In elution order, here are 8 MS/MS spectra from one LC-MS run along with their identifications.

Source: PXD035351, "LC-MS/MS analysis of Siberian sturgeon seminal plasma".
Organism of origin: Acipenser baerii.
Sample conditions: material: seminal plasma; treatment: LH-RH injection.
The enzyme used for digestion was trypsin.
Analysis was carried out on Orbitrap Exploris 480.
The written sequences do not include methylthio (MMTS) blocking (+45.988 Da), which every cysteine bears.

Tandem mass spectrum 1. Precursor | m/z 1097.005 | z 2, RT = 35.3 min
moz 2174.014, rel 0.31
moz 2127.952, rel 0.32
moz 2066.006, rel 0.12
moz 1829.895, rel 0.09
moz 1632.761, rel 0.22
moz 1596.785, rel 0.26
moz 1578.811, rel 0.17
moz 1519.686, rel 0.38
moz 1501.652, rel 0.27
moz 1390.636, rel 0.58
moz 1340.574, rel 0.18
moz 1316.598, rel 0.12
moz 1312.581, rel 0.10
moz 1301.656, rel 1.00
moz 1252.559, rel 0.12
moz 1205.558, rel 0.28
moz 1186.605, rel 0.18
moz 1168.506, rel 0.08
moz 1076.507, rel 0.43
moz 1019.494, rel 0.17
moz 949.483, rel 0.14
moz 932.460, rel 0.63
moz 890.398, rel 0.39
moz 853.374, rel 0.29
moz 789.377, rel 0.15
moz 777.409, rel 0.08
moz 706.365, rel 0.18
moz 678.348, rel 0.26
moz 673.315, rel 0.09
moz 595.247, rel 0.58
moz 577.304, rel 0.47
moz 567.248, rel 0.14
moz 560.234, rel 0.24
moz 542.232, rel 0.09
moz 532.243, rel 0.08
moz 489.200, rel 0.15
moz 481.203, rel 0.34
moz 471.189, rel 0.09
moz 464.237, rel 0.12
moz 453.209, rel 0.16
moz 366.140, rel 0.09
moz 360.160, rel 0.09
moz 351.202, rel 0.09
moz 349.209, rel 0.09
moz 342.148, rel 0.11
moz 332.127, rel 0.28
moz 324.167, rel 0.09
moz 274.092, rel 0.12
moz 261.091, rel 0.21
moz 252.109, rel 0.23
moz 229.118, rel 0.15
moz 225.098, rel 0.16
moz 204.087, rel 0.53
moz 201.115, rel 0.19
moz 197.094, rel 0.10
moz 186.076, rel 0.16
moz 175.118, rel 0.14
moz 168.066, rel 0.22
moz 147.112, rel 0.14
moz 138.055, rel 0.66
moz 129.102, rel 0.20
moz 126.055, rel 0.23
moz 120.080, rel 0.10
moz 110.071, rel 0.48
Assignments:
147.112,y1 +K
349.209,y3 +TT
464.237,y4 +D
706.365,y6 +EL
932.460,y8 +PE
1019.494,y9 +S
1076.507,y10 +G
1205.558,y11 +E
332.127,b3 +EAM
129.102,y1-H2O
1316.598,y12-NH3
1340.574,b13-H2O
Rank 1: EAMEALQSQEGSPEELDTTK
Probability correct: 90%
Modifications: none

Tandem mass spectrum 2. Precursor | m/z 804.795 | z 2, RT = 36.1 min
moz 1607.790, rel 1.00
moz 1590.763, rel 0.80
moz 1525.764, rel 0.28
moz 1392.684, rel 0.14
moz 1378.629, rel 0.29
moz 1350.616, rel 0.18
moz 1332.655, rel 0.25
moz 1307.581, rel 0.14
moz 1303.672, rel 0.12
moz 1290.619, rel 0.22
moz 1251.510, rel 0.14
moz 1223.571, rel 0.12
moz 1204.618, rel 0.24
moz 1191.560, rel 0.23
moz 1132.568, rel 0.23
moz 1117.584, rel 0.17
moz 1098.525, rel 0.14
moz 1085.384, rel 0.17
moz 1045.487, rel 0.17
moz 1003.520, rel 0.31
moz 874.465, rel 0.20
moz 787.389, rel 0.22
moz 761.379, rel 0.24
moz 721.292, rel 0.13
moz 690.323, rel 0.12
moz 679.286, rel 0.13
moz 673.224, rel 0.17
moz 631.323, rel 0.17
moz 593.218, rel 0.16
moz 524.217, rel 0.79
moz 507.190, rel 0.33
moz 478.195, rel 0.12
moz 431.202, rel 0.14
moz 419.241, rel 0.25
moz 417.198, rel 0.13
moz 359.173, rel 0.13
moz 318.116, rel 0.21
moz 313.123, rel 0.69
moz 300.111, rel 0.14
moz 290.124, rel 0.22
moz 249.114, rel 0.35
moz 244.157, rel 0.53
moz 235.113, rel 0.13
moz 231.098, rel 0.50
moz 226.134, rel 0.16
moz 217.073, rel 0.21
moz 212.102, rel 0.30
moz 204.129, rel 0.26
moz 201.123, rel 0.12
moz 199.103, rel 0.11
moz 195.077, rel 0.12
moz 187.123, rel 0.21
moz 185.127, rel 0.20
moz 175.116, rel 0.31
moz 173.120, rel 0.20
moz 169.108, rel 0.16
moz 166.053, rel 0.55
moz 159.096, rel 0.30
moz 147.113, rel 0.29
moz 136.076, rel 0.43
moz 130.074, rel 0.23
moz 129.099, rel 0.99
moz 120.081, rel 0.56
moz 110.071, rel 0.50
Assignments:
166.053,y1 +M(+15.99)
313.123,y2 +F
524.217,y4 +PN
673.224,y5 +C
478.195,b4
593.218,b5 +D
721.292,b6 +Q
1085.384,b9 +TNC
507.190,y4-NH3
359.173,internal PNF
120.081,Imm-F
Rank 1: M(+15.99)TQTDQTNCPNFM(+15.99)
Probability correct: 99%
Modifications: oxidation on M1 and oxidation on M13

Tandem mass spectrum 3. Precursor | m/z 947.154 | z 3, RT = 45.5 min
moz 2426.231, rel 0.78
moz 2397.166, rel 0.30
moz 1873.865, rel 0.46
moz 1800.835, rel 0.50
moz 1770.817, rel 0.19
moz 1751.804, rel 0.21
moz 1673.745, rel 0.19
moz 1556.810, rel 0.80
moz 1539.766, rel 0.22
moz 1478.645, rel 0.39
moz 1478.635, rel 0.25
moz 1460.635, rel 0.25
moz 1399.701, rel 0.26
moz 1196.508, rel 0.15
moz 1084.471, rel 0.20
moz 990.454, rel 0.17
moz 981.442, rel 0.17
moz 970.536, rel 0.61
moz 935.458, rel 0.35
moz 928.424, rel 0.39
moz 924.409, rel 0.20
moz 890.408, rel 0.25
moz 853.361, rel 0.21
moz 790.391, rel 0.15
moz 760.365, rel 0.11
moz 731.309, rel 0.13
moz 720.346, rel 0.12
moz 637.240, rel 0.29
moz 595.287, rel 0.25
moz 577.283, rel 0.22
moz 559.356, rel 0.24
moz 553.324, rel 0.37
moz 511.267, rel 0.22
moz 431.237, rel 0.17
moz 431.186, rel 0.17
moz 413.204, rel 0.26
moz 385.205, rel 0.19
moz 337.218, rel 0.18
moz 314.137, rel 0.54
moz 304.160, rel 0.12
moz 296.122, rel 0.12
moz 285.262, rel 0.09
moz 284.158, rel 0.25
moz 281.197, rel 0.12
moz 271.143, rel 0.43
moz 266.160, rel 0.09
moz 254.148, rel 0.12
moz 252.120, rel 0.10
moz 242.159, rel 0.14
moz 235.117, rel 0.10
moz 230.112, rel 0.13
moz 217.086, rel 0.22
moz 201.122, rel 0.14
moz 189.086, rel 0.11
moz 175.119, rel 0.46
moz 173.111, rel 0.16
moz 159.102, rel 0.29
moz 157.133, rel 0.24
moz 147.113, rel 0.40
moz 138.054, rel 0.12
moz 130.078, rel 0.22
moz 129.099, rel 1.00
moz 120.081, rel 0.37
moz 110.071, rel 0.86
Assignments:
147.113,y1 +K
431.237,y3 +FH
970.536,y8
1399.701,y12
314.137,b3 +TPD
413.204,b4 +V
990.454,b9
1770.817,b16
935.458,b17++ +V
266.160,y2-H2O
296.122,b3-H2O
110.071,Imm-H
120.081,Imm-F
Rank 1: TPDVPHEDVITVHSENVPESLIFHK
Probability correct: 90%
Modifications: none

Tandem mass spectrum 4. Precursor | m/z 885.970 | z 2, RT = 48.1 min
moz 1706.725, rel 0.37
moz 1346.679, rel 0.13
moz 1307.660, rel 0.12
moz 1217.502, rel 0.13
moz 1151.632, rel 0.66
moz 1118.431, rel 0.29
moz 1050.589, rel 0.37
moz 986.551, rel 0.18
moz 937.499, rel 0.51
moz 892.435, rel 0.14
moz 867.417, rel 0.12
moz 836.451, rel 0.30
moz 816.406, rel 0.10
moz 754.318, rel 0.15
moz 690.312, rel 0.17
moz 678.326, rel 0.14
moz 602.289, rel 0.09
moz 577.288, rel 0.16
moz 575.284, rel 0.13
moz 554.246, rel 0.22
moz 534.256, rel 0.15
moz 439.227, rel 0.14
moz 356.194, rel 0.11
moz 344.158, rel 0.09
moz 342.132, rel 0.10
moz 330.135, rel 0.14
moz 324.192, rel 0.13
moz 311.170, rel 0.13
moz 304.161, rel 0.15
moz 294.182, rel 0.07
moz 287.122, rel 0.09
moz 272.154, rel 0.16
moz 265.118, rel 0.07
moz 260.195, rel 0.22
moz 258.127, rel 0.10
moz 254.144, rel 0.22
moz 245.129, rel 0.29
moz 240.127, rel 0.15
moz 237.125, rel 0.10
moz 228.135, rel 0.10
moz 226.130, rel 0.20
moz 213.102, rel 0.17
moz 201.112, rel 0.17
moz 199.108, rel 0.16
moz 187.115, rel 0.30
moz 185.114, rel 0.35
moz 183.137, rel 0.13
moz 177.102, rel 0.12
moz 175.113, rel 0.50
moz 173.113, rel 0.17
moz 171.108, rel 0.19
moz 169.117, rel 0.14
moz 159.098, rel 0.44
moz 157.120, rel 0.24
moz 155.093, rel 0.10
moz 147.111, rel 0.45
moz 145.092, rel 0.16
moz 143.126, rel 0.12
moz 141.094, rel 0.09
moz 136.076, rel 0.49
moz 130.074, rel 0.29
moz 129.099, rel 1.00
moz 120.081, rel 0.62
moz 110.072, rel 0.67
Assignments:
147.111,y1 +K
260.195,y2 +L
836.451,y7
937.499,y8 +T
1050.589,y9 +L
1151.632,y10 +T
228.135,b3 +LGG
356.194,b4 +Q
439.227,b5-H2O
602.289,b6-H2O
344.158,internal GGQT
136.076,Imm-Y
Rank 1: LGGQTYTLTGDQYILK
Probability correct: 99%
Modifications: none

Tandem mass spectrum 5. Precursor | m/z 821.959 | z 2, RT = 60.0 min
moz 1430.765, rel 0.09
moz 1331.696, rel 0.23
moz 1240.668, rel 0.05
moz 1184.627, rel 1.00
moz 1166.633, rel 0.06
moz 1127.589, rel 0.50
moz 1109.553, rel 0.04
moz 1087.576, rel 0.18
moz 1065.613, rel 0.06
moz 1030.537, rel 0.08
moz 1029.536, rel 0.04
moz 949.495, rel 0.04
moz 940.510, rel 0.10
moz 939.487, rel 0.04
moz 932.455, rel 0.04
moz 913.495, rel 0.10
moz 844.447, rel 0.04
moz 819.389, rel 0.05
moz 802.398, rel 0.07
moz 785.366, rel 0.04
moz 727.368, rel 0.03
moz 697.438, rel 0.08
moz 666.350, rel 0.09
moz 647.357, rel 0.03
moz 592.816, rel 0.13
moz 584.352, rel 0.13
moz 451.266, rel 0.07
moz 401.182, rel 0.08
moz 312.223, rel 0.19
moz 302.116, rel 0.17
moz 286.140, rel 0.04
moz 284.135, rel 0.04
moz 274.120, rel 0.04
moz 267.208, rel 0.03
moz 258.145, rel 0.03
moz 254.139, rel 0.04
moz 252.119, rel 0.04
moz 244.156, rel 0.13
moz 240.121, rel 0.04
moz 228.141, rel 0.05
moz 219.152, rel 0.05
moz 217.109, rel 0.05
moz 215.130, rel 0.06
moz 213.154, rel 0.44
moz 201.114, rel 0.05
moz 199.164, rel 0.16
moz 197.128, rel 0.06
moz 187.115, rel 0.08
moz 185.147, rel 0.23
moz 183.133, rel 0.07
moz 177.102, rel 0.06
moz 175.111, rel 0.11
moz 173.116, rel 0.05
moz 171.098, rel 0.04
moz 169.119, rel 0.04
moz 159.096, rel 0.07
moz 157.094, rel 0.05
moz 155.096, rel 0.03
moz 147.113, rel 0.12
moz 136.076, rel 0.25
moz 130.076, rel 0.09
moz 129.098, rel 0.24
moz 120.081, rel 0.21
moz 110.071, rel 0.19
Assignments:
584.352,y6
697.438,y7 +L
1087.576,y11
1184.627,y12 +P
592.816,y12++
1331.696,y13 +F
666.350,y13++
1430.765,y14 +V
120.081,Imm-F
Rank 1: VLVFPSSSELGPALAR
Probability correct: 90%
Modifications: none

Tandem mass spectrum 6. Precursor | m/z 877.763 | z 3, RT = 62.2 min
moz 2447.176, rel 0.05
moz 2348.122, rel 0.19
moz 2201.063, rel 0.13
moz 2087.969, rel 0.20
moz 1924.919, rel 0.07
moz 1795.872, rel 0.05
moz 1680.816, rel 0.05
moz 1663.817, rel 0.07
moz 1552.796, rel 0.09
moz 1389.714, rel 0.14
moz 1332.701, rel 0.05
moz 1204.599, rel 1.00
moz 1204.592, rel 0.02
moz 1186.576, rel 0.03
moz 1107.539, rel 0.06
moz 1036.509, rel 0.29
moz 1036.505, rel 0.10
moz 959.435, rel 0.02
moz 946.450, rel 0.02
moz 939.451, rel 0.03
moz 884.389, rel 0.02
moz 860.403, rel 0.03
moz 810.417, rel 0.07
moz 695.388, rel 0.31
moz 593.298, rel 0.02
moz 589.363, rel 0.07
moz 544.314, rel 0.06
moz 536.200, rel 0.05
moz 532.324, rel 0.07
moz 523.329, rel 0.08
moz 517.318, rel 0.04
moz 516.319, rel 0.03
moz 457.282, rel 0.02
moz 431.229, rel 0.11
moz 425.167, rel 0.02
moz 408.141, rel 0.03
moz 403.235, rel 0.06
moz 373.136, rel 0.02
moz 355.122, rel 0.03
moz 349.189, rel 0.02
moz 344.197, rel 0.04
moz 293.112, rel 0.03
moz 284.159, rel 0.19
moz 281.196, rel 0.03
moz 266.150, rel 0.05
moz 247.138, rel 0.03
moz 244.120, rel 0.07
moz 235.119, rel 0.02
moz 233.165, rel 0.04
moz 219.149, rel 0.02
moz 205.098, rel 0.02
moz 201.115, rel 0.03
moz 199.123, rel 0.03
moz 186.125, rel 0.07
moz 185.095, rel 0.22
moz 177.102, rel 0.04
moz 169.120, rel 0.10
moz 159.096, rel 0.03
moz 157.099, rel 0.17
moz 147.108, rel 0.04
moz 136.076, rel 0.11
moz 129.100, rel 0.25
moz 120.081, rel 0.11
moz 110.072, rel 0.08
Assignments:
532.324,y4
695.388,y5 +Y
810.417,y6 +D
939.451,y7 +E
1036.509,y8 +P
1107.539,y9 +A
1204.599,y10 +P
1332.701,y11 +K
1389.714,y12 +G
1552.796,y13 +Y
1680.816,y14 +Q
1795.872,y15 +D
1924.919,y16 +E
2087.969,y17 +Y
2201.063,y18 +L
2348.122,y19 +F
2447.176,y20 +V
185.095,b2 +SP
284.159,b3 +V
431.229,b4 +F
544.314,b5 +L
1186.576,y10-H2O
1663.817,y14-NH3
266.150,b3-H2O
157.099,a2
403.235,a4
516.319,a5
186.125,internal GK
293.112,internal YE
344.197,internal PVF
349.189,internal YGK
355.122,internal EDQ-H2O
373.136,internal EDQ
408.141,internal YED
457.282,internal PVFL
536.200,internal YEDQ
120.081,Imm-F
136.076,Imm-Y
Rank 1: SPVFLYEDQYGKPAPEDYPLFR
Probability correct: 99%
Modifications: none

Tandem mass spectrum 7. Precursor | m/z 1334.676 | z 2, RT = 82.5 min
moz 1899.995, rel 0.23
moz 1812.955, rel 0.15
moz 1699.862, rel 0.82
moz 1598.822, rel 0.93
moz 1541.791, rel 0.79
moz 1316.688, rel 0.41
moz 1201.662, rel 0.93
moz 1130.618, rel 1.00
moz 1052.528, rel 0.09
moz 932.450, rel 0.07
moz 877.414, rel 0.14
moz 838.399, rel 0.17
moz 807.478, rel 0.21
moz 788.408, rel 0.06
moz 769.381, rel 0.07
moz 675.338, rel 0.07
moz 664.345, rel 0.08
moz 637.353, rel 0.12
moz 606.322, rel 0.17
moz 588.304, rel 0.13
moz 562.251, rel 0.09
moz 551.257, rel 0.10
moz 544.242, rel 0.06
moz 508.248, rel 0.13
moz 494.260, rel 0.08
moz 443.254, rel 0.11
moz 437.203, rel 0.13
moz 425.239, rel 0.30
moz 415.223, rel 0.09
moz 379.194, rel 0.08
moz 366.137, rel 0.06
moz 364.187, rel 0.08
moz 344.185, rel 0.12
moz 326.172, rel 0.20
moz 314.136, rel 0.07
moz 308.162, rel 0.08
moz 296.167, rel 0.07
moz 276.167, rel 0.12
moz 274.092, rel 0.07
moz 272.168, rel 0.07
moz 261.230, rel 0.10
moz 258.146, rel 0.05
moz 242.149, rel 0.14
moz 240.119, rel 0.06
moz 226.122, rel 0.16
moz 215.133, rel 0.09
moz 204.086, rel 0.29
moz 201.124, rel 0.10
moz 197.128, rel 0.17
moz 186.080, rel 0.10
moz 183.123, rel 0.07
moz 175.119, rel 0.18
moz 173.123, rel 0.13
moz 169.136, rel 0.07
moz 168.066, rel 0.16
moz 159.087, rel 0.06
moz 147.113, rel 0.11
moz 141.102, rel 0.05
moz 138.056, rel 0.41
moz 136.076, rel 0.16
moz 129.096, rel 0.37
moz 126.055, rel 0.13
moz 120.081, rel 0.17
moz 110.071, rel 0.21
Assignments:
175.119,y1 +R
276.167,y2 +T
807.478,y7
1130.618,y10 +PPE
1201.662,y11 +A
1316.688,y12 +D
1541.791,y15 +PGA
1598.822,y16 +G
1699.862,y17 +T
1812.955,y18 +I
1899.995,y19 +S
344.185,b3 +EIT
443.254,b4 +V
606.322,b5 +Y
769.381,b6 +Y
326.172,b3-H2O
425.239,b4-H2O
588.304,b5-H2O
838.399,b7-H2O
1052.528,b9-H2O
201.124,internal TV
364.187,internal TVY
494.260,internal PPEGL
120.081,Imm-F
136.076,Imm-Y
Rank 1: EITVYYSITGPGADAPPEGLFTITR
Probability correct: 99%
Modifications: none

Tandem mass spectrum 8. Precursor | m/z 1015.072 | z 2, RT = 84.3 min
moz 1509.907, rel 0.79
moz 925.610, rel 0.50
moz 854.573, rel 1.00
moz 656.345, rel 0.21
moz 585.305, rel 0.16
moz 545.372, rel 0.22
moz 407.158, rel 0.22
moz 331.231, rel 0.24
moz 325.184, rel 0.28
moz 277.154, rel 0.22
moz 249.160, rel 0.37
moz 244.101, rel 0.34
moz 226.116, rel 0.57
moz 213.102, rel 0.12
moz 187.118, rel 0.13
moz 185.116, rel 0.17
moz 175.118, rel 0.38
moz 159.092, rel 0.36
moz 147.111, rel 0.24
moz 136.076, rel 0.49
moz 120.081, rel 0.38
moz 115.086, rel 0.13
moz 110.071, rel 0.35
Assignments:
147.111,y1 +K
331.231,y3 +AL
545.372,y5 +TI
854.573,y8 +PLV
925.610,y9 +A
1509.907,y14
277.154,b2 +IY
249.160,a2
325.184,internal PQV
407.158,internal YQD
585.305,internal PQVM(+15.99)L
656.345,internal PQVM(+15.99)LA
136.076,Imm-Y
Rank 1: IYQDPQVM(+15.99)LAPLVTIALK
Probability correct: 90%
Modifications: oxidation on M8